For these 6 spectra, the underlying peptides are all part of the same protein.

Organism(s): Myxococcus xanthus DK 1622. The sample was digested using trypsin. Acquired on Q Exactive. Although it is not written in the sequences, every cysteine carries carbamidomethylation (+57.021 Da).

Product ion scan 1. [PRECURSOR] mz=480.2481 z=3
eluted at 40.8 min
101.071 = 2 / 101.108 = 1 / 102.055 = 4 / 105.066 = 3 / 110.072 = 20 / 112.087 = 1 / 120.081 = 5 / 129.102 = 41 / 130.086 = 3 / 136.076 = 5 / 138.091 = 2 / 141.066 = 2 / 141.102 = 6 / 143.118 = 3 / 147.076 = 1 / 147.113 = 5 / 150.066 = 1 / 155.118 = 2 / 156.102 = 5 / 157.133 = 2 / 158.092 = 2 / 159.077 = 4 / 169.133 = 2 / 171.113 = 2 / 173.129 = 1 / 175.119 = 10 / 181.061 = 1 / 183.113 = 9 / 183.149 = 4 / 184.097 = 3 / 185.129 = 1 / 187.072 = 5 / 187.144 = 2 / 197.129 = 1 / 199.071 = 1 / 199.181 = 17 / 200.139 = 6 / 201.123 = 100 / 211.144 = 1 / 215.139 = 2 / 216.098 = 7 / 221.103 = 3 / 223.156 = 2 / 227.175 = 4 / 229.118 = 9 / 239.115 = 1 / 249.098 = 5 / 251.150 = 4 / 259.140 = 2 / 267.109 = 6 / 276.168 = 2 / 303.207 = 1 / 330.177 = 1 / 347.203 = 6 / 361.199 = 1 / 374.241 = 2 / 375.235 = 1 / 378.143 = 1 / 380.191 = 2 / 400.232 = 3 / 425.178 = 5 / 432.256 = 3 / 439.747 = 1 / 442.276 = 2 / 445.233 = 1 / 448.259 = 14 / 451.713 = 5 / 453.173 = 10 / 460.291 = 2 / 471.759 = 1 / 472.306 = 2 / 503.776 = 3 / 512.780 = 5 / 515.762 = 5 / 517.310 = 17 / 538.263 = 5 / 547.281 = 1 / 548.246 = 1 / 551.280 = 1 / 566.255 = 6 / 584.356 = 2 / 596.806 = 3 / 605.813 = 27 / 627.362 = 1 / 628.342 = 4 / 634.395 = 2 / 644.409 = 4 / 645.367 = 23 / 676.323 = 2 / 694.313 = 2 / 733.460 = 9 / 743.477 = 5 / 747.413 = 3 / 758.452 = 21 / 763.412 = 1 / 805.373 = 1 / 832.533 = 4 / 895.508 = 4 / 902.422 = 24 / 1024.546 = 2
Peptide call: DLGEEHLQGLATR - 0.99
Interpreted peaks:
101.071 → imm(Q)
102.055 → imm(E)
110.072 → imm(H)
112.087 → imm(R-NH3)
143.118 → int. LG-CO
157.133 → int. LA-CO
158.092 → y_1-NH3
159.077 → int. GE-CO
171.113 → int. LG
175.119 → y_1
185.129 → int. LA
187.072 → int. GE
201.123 → a_2
223.156 → int. HL-CO
229.118 → b_2
239.115 → int. EH-CO
249.098 → int. EH-H2O
251.150 → int. HL
259.140 → y_2-NH3
267.109 → int. EH
276.168 → y_2
330.177 → y_3-NH3
347.203 → y_3
380.191 → int. EHL
439.747 → y_8-NH3^2
442.276 → y_4-H2O
448.259 → y_8^2
453.173 → int. GEEH
460.291 → y_4
503.776 → y_9-H2O^2
512.780 → y_9^2
517.310 → y_5
596.806 → y_11-H2O^2
605.813 → y_11^2
627.362 → y_6-H2O
628.342 → y_6-NH3
645.367 → y_6
758.452 → y_7
895.508 → y_8
1024.546 → y_9
Probably co-isolated: LILAKPEEDSLGR (3+, m/z 480.94): b_2 227.175, y_4 432.256, y_5 547.281, y_6 676.323, y_7 805.373, y_8 902.422

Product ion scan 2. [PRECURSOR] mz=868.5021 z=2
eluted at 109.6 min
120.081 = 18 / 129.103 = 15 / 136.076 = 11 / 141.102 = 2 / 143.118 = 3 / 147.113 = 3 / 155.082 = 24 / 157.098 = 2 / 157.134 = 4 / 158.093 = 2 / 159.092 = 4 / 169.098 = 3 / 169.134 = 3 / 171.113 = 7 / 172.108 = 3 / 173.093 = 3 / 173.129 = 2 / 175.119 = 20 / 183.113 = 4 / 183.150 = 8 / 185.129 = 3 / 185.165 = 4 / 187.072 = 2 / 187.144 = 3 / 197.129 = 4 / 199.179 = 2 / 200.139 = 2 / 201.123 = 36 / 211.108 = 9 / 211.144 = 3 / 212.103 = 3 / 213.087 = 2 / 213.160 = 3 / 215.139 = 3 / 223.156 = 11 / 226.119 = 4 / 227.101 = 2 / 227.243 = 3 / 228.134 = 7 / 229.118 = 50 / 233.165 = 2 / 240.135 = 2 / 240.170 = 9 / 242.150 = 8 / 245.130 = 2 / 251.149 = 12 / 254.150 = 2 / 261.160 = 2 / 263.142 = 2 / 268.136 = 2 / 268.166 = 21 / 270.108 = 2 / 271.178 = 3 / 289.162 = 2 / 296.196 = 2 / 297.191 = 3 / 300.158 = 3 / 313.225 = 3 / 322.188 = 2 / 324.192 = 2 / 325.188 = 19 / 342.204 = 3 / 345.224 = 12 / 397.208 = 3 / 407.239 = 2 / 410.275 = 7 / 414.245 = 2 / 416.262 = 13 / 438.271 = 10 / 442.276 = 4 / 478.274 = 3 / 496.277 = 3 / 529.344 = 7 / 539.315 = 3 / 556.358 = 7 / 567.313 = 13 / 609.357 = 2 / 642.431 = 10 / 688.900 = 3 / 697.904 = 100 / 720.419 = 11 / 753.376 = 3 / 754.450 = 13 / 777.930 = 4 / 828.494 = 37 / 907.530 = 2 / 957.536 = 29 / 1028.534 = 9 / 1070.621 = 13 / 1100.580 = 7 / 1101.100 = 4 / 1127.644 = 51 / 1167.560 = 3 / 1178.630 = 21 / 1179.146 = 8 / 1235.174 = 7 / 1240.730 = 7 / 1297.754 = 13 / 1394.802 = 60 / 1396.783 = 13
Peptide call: EVLPGLGLEGELLAGIR - 0.99
Interpreted peaks:
143.118 → int. GL-CO
155.082 → int. PG
157.134 → int. LA-CO
158.093 → y_1-NH3
171.113 → int. GL
175.119 → y_1
183.150 → int. LP-CO
185.129 → int. LA
185.165 → int. VL-CO
187.072 → int. EG
201.123 → a_2
211.108 → b_2-H2O
211.144 → int. LP
213.160 → int. VL
228.134 → int. GLG
229.118 → b_2
242.150 → int. LAG
268.166 → int. LPG
271.178 → y_2-NH3
300.158 → int. GLE
324.192 → b_3-H2O
325.188 → int. PGLG
342.204 → b_3
345.224 → y_3
416.262 → y_4
438.271 → int. PGLGL
496.277 → b_5
529.344 → y_5
567.313 → int. PGLGLE
609.357 → b_6
642.431 → y_6
688.900 → y_14-H2O^2
697.904 → y_14^2
754.450 → y_15^2
828.494 → y_8
957.536 → y_9
1070.621 → y_10
1127.644 → y_11
1240.730 → y_12
1297.754 → y_13
1394.802 → y_14

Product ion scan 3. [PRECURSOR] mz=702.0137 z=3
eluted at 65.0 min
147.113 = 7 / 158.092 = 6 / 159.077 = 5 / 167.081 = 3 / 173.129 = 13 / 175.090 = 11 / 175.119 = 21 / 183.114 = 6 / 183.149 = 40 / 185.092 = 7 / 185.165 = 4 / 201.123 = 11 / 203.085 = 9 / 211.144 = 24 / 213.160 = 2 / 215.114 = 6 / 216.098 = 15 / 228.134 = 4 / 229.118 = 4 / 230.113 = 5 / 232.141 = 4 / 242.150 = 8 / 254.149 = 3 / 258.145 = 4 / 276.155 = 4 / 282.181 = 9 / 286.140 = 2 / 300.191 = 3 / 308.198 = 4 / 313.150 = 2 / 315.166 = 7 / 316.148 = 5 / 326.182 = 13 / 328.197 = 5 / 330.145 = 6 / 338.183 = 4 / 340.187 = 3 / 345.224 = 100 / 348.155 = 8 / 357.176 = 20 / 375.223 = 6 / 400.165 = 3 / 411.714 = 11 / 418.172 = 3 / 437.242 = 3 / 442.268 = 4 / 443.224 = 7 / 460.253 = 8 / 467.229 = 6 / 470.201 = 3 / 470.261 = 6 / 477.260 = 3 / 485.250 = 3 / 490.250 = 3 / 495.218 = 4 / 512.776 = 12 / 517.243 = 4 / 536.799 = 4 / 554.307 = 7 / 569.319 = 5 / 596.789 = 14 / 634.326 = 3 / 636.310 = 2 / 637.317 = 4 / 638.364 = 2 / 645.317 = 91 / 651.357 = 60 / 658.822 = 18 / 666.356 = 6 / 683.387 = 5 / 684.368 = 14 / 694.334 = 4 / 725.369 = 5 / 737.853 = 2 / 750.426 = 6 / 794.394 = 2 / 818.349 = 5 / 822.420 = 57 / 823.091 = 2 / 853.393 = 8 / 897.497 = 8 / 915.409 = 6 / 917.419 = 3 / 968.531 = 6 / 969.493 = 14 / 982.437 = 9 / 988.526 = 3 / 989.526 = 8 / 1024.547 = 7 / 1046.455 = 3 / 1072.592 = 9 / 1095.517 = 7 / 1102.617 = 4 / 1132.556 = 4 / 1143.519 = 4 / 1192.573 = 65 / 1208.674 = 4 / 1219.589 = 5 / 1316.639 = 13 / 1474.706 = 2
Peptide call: AMSQVLSAPSYFPGGHEGLR - 0.98
Interpreted peaks:
158.092 → y_1-NH3
175.090 → a_2
175.119 → y_1
203.085 → b_2
282.181 → int. VLS-H2O
300.191 → int. VLS
315.166 → int. SQV
328.197 → y_3-NH3
330.145 → int. PSY-H2O
345.224 → y_3
348.155 → int. PSY
400.165 → b_4-H2O
411.714 → y_8^2
418.172 → b_4
485.250 → y_9^2
517.243 → b_5
658.822 → y_12^2
694.334 → y_13^2
725.369 → y_7
737.853 → y_14^2
794.394 → y_15^2
822.420 → y_8
969.493 → y_9
1132.556 → y_10
1219.589 → y_11
1316.639 → y_12
1474.706 → y_14
Probably co-isolated: SLDAGGKPVQALAFVPPANPR (3+, m/z 702.39): b_2 201.123, b_3 316.148, y_5 554.307, y_6 651.357, y_7 750.426, y_8 897.497, y_9 968.531, b_11 1024.547

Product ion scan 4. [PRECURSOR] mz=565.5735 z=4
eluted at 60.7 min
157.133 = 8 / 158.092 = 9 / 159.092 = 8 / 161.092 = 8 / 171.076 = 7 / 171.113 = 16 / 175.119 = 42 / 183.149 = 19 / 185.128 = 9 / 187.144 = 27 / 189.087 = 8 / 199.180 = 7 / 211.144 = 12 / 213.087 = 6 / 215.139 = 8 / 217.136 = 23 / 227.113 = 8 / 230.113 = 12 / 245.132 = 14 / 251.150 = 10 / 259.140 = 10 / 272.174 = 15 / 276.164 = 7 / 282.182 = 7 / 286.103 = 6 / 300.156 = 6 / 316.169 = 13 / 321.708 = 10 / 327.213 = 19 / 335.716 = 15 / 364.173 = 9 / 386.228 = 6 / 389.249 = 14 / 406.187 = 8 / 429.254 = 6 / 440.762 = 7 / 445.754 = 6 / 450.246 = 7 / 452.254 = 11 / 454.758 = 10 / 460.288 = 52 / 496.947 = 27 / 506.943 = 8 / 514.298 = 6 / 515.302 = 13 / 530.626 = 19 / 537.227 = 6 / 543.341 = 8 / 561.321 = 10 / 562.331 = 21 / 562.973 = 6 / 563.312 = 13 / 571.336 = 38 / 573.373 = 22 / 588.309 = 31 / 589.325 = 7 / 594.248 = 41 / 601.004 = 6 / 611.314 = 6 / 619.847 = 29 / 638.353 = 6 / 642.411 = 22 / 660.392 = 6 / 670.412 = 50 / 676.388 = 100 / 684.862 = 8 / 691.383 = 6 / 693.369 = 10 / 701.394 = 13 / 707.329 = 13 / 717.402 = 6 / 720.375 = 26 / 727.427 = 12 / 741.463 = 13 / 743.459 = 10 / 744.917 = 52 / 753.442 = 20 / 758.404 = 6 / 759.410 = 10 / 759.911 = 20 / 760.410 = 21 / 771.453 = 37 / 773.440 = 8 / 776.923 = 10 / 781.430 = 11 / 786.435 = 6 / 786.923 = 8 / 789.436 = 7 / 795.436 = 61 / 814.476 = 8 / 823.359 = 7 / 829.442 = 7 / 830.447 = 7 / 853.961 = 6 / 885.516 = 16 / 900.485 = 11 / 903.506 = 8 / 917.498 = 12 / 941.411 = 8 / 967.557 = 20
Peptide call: GLRPFVTHLDRPEAPLALTR - 0.99
Interpreted peaks:
157.133 → int. LA-CO
158.092 → y_1-NH3
171.113 → b_2
175.119 → y_1
183.149 → int. PL-CO
185.128 → int. LA
187.144 → int. LT-CO
211.144 → int. PL
215.139 → int. LT
251.150 → int. HL
259.140 → y_2-NH3
276.164 → y_2
282.182 → int. APL
327.213 → b_3
335.716 → y_6^2
386.228 → b_7^2
389.249 → y_3
445.754 → b_8-H2O^2
454.758 → b_8^2
460.288 → y_4
496.947 → y_13^3
506.943 → b_13^3
530.626 → b_14^3
543.341 → a_5
561.321 → parent-NH3^4
562.331 → y_10^2
562.973 → b_15^3
571.336 → b_5
573.373 → y_5
619.847 → y_11^2
638.353 → b_11-NH3^2
676.388 → y_12^2
741.463 → y_7
743.459 → a_7
744.917 → y_13^2
753.442 → b_7-H2O
759.911 → b_13^2
760.410 → b_13^2 isotope
771.453 → b_7
786.435 → b_14-H2O^2
786.923 → b_14-NH3^2
795.436 → b_14^2
967.557 → y_9
Probably co-isolated: MIALLPTSGAR (2+, m/z 565.32): b_2 245.132, b_3 316.169, b_4 429.254, y_6 588.309, y_7 701.394, y_8 814.476, y_9 885.516

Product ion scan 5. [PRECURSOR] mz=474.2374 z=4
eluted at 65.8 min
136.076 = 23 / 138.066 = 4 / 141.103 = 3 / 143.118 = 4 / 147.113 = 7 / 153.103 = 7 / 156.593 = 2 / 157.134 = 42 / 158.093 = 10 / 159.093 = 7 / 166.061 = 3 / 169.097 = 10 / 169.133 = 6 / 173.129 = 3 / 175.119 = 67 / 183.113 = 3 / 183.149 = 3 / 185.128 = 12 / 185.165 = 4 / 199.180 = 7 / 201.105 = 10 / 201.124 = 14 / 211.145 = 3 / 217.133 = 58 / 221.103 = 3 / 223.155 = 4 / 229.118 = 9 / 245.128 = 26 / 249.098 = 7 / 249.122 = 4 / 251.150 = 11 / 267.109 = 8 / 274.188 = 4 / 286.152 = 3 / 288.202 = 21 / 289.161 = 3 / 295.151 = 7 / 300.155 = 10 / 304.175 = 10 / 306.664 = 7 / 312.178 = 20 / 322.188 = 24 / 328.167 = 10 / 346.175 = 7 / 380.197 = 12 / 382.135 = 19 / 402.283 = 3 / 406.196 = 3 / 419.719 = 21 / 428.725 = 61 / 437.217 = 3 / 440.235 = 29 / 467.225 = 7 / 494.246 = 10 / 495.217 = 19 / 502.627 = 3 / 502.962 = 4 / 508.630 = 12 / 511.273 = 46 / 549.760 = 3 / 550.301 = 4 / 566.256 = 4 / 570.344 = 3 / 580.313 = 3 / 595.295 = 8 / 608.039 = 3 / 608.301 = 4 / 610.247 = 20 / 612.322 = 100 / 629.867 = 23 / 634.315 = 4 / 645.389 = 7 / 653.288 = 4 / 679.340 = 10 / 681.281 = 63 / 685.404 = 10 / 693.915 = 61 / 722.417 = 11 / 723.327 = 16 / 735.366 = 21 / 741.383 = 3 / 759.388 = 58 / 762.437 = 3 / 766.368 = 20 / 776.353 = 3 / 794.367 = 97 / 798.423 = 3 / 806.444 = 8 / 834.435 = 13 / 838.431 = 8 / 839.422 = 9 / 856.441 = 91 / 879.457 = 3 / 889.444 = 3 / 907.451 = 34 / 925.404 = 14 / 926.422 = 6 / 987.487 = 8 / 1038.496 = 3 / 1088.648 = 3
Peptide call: IDEHLDALMPFTAQHR - 0.99
Interpreted peaks:
156.593 → y_2^2
157.134 → int. AL-CO
158.093 → y_1-NH3
175.119 → y_1
185.128 → int. AL
201.124 → a_2
217.133 → int. PF-CO
223.155 → int. HL-CO
229.118 → b_2
245.128 → int. PF
249.098 → int. EH-H2O
249.122 → int. FT
251.150 → int. HL
267.109 → int. EH
286.152 → y_7^3
295.151 → y_2-NH3
300.155 → int. LDA
306.664 → y_5^2
312.178 → y_2
328.167 → int. PFT-H2O
346.175 → int. PFT
380.197 → y_6^2
382.135 → int. DEH
419.719 → y_7-H2O^2
428.725 → y_7^2
437.217 → int. HLDA
440.235 → y_3
467.225 → a_4
494.246 → y_8^2
495.217 → b_4
511.273 → y_4
595.295 → y_5-NH3
608.301 → b_5
612.322 → y_5
723.327 → b_6
741.383 → y_6-H2O
759.388 → y_6
766.368 → a_7
776.353 → b_7-H2O
794.367 → b_7
838.431 → y_7-H2O
839.422 → y_7-NH3
856.441 → y_7
879.457 → a_8
889.444 → b_8-H2O
907.451 → b_8
987.487 → y_8
1038.496 → b_9

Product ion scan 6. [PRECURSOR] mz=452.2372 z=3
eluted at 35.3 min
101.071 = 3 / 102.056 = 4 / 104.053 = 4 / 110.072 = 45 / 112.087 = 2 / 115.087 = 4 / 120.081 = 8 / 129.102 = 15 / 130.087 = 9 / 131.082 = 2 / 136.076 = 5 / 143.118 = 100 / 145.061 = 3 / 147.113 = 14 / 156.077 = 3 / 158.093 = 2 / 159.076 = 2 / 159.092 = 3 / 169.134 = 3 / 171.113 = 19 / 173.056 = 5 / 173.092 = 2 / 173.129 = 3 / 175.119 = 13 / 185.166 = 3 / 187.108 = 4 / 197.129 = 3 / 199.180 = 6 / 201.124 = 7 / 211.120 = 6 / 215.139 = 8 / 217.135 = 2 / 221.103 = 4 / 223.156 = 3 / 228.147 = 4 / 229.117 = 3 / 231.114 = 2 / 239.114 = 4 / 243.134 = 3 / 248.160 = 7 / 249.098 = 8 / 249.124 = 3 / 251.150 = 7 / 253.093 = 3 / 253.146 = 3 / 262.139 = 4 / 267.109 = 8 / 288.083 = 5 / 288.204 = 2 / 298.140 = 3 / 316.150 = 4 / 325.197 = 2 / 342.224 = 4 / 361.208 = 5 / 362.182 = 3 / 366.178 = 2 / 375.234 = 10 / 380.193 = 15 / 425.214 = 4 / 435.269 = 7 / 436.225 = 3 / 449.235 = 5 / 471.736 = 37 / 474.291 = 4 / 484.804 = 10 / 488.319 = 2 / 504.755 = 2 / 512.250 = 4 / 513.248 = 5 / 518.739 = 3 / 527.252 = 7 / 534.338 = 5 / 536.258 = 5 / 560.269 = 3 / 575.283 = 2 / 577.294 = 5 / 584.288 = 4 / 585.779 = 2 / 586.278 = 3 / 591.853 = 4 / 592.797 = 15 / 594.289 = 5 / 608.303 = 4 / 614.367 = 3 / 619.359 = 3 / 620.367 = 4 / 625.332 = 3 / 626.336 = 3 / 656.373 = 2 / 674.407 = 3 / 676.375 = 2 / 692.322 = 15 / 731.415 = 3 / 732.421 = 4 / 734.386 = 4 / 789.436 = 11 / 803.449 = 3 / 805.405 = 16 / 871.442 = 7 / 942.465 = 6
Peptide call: GLLEHLDQSNTK - 0.99
Interpreted peaks:
101.071 → imm(Q)
102.056 → imm(E)
110.072 → imm(H)
129.102 → y_1-H2O
130.087 → y_1-NH3
143.118 → a_2
147.113 → y_1
171.113 → b_2
173.092 → y_3-NH3^2
201.124 → int. LD-CO
215.139 → int. LE-CO
223.156 → int. HL-CO
229.117 → int. LD
239.114 → int. EH-CO
243.134 → int. LE
248.160 → y_2
249.098 → int. EH-H2O
251.150 → int. HL
267.109 → int. EH
362.182 → int. LEH-H2O
366.178 → int. HLD
380.193 → int. LEH
449.235 → y_4
471.736 → y_8^2
527.252 → y_9-H2O^2
536.258 → y_9^2
560.269 → y_5-NH3
577.294 → y_5
584.288 → y_10-NH3^2
592.797 → y_10^2
692.322 → y_6
805.405 → y_7
942.465 → y_8

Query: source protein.
Desaturase (MXAN_2696, Q1D8W0).

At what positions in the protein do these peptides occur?
GLRPFVTHLDRPEAPLALTR (216-235), AMSQVLSAPSYFPGGHEGLR (236-255), GLLEHLDQSNTK (328-339), DLGEEHLQGLATR (413-425), IDEHLDALMPFTAQHR (426-441), EVLPGLGLEGELLAGIR (493-509).

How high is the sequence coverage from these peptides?
The coverage comes to 98 of 526 residues, or 19%.